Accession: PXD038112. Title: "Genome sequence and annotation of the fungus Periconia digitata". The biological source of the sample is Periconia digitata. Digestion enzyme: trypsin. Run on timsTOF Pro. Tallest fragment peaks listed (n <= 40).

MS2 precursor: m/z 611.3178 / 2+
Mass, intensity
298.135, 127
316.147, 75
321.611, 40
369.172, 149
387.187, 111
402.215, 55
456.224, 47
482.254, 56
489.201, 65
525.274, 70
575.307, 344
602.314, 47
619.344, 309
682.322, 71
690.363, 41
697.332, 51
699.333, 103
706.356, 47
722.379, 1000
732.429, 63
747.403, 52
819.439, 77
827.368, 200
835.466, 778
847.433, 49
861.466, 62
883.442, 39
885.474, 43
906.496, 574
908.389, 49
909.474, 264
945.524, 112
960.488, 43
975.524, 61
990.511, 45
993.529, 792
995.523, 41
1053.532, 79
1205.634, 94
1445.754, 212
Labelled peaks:
575.307 → y5
722.379 → y6
835.466 → y7
906.496 → y8
993.529 → y9
316.147 → b3
387.187 → b4
975.524 → y9-18
298.135 → b3-18
369.172 → b4-18
482.254 → b5-18
602.314 → prec-18(2+)
Interpretation: DLSALFTQQAK
Confidence: 99%
Next best: nothing close
Elemental formula: C54H88N14O18; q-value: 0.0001; Species: Periconia digitata; Measured neutral mass: 1220.621 Da; Residues whose order the peaks leave open: D1-L2, T7-K11